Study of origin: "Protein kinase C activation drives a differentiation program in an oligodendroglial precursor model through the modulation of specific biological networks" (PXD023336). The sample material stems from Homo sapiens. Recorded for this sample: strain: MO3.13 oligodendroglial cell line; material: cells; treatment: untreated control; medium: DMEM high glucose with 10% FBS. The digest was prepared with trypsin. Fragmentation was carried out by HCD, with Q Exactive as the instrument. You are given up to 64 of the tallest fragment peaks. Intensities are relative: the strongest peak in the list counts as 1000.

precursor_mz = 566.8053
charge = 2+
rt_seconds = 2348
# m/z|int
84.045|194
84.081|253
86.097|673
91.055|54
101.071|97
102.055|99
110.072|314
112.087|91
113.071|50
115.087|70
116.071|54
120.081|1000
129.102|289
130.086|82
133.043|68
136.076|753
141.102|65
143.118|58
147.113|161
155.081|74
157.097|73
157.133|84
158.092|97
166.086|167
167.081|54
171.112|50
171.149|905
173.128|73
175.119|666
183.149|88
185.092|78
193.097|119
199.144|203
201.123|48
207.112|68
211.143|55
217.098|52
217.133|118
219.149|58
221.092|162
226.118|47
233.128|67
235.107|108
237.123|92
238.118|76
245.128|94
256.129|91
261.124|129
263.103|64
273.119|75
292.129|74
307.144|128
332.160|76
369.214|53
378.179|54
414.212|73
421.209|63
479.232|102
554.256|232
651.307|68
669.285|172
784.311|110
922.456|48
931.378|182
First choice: LPSALTATAC[Carbamidomethyl]K, 0.99
Chemical formula: C48H85N13O16S
Theoretical neutral mass: 1131.5958 Da
Mass error: +0.2 ppm
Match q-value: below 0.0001
Protein's organism: Homo sapiens
What each peak is:
  84.081 imm K-NH3
  86.097 imm L/I
  129.102 y1-H2O
  130.086 y1-NH3
  133.043 imm C(cam)
  147.113 y1
  183.149 a2
  211.143 b2
  307.144 y2
  369.214 b4
  378.179 y3
  479.232 y4
  651.307 y6
  922.456 y9
Probably co-isolated: VVFDDTYDR (2+, m/z 565.26): y1 175.119, b2 199.144, y4 554.256, y5 669.285, y6 784.311, y7 931.378